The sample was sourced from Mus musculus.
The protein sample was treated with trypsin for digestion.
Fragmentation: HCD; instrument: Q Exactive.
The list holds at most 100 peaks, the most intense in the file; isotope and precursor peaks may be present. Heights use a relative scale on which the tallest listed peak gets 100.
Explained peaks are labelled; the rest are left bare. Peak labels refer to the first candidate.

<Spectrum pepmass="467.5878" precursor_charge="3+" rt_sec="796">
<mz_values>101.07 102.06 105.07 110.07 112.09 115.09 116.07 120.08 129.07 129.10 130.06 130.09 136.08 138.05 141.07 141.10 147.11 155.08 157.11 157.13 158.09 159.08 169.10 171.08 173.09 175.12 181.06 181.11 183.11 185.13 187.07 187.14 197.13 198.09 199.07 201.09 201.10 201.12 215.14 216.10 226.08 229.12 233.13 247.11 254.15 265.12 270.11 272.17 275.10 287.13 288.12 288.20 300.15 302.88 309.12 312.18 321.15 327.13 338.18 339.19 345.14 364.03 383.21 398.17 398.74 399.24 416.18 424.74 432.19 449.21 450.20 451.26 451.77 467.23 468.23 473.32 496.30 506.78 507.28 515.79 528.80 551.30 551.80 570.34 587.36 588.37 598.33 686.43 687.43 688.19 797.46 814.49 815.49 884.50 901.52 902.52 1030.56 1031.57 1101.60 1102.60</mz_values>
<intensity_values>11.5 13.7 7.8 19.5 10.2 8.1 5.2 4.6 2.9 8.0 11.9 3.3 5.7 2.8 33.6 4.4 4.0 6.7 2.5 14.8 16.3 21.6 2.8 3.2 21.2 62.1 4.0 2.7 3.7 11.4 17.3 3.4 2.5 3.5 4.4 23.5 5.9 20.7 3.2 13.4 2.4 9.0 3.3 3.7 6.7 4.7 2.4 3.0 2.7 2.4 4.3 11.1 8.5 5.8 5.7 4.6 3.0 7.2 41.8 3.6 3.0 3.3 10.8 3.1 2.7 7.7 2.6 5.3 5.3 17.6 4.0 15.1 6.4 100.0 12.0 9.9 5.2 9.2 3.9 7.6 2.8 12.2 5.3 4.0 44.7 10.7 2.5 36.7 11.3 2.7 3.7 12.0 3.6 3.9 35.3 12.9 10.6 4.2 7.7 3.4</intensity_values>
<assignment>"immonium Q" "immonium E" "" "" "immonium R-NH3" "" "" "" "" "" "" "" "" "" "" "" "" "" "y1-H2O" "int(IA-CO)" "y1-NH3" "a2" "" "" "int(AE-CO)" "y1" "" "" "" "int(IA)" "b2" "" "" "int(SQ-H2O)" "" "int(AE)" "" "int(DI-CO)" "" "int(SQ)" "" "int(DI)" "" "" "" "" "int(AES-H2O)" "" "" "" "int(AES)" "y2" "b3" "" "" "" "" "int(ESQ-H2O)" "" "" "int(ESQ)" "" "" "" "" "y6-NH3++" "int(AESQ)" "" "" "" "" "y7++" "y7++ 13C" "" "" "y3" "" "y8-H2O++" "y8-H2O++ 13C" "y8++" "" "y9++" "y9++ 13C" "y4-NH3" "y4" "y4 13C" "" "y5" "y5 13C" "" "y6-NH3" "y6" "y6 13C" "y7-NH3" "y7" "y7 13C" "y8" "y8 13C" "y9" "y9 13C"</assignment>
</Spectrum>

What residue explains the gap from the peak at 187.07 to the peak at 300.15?
gap=113.08; residue=leucine or isoleucine (L/I); residue mass=113.08

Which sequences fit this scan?
ADIAESQVNK[Carbamidomethyl]LR
Match probability: 90%

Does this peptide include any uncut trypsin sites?
No missed cleavages.

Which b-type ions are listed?
b2 and b3.

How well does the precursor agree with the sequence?
Against the calculated m/z of 467.5879, the error is -0.3 ppm.

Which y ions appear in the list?
y1, y2, y3, y4, y5, y6, y7, y8 and y9.